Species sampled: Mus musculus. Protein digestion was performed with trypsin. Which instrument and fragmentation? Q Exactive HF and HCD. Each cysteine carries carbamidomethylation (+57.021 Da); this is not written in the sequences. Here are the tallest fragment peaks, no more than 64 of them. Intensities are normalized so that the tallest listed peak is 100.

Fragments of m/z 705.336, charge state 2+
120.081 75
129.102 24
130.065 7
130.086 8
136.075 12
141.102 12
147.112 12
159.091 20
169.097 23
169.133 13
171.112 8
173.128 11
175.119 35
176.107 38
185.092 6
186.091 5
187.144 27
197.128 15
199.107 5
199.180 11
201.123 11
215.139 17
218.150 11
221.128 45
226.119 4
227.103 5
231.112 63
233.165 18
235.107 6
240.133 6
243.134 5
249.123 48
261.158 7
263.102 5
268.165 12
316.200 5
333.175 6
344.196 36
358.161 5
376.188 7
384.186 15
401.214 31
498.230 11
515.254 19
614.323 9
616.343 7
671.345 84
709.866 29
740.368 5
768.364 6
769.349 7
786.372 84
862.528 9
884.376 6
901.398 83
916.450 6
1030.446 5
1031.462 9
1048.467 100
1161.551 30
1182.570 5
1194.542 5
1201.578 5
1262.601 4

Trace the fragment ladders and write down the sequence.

With m/z 705.336 and charge 2+, the precursor has a neutral mass of 1408.657 Da.

y ions, from the C-terminus, starting at water plus a proton (19.018):
y1 175.119: +156.101 = R
y3 401.214: +226.095 = a gap that could be E + P
y4 515.254: +114.040 = N
y5 614.323: +99.069 = V
y6 671.345: +57.022 = G
y7 786.372: +115.027 = tentatively D
y8 901.398: +115.026 = D
y9 1048.467: +147.069 = F
y10 1161.551: +113.084 = L/I
y11 1262.601: +101.050 = T
Gap from the last y ion to MH+: 147.06 = F

These steps get as far as FTLFD<gap 115.027>GVN<gap 226.095>R, leaving the gaps open. Any L could be I.

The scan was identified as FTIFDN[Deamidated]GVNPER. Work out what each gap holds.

- N[Deamidated]: calculated 115.027, observed 115.027
- PE: calculated 226.095, observed 226.095
The whole peptide comes to 1408.662 Da, against 1408.657 measured.

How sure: firm
Assignments:
Imm-F 120.081
y1 175.119
TI-CO internal 187.144
TI-H2O internal 197.128
PE-CO internal 199.107
TI internal 215.139
a2 221.128
PE internal 227.103
b2-H2O 231.112
IF-CO internal 233.165
FD-CO internal 235.107
b2 249.123
IF internal 261.158
FD internal 263.102
b3-H2O 344.196
IFD internal 376.188
y3-NH3 384.186
y3 401.214
y4-NH3 498.230
y4 515.254
y5 614.323
y6 671.345
y7-H2O 768.364
y7-NH3 769.349
y7 786.372
y8-NH3 884.376
y8 901.398
y9 1048.467
y10 1161.551
y11 1262.601